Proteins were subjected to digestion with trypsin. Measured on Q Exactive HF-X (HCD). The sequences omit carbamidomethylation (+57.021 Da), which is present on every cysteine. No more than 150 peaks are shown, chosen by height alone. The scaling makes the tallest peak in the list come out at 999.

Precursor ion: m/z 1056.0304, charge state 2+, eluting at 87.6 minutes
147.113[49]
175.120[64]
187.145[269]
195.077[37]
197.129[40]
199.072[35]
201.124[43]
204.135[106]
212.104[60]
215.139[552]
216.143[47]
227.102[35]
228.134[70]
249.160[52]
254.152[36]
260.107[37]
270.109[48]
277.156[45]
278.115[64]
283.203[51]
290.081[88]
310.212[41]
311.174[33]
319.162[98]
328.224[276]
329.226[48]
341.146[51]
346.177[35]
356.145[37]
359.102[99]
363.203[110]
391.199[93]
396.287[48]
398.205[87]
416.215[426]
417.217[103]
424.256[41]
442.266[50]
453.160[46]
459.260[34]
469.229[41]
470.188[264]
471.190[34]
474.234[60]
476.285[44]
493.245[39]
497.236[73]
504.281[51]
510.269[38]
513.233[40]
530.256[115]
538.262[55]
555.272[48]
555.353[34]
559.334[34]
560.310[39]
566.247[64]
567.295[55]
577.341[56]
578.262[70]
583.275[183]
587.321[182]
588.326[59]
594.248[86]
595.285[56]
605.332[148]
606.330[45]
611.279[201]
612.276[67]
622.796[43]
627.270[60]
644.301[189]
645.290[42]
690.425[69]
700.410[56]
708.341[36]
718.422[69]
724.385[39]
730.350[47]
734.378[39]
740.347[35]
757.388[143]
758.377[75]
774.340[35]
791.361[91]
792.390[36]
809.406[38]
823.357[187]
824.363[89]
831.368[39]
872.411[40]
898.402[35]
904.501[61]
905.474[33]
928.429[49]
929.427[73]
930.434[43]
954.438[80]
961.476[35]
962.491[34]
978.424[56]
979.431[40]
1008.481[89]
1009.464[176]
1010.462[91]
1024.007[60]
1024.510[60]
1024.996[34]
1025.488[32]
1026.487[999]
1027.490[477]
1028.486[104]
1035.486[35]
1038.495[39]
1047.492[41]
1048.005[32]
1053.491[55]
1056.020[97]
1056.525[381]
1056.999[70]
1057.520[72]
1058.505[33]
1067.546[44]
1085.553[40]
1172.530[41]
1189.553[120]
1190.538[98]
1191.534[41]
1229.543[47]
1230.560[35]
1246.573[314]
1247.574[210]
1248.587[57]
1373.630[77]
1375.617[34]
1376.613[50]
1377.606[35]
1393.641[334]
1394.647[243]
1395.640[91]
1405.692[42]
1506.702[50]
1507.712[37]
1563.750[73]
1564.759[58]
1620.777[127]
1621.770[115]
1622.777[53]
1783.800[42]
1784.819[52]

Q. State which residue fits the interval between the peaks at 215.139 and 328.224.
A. The step is 113.085; leucine or isoleucine (L/I) has residue mass 113.084 and matches it.

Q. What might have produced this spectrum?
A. {"TLLYGGIFGYPGDINNPN(+0.98)GK": 0.99}

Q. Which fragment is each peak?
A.
y1 147.113
y2 204.135
y3 319.162
y4 416.215
y5 530.256
y6 644.301
y7 757.388
y8 872.411
y9 929.427
y10 1026.487
y11 1189.553
y11++ 595.285
y12 1246.573
y13 1393.641
y15 1563.750
y16 1620.777
b2 215.139
b3 328.224
b6 605.332
b7 718.422
y4-H2O 398.205
y5-NH3 513.233
y6-NH3 627.270
y10-H2O 1008.481
y10-NH3 1009.464
y11-NH3 1172.530
y12-NH3 1229.543
y13-H2O 1375.617
y13-NH3 1376.613
b2-H2O 197.129
b3-H2O 310.212
b6-H2O 587.321
b7-H2O 700.410
b9-H2O 904.501
b10-H2O 1067.546
a2 187.145
a7 690.425
internal NP 212.104
internal IN 228.134
internal LY-CO 249.160
internal PGD 270.109
internal LY 277.156
internal YGG 278.115
internal LYGG 391.199
internal PGDIN 497.236
internal PGDINN 611.279
b2 M+1 216.143
b3 M+1 329.226
y4 M+1 417.217
b6-H2O M+1 588.326
b6 M+1 606.330
y9 M+1 930.434
y10-NH3 M+1 1010.462
y10 M+1 1027.490
y10 M+2 1028.486
y12 M+1 1247.574
y12 M+2 1248.587
y13-NH3 M+1 1377.606
y13 M+1 1394.647
y13 M+2 1395.640
y15 M+1 1564.759
y16 M+1 1621.770
y16 M+2 1622.777

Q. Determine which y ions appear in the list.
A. y1, y2, y3, y4, y5, y6, y7, y8, y9, y10, y11, y12, y13, y15 and y16.

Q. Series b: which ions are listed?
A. b2, b3, b6 and b7.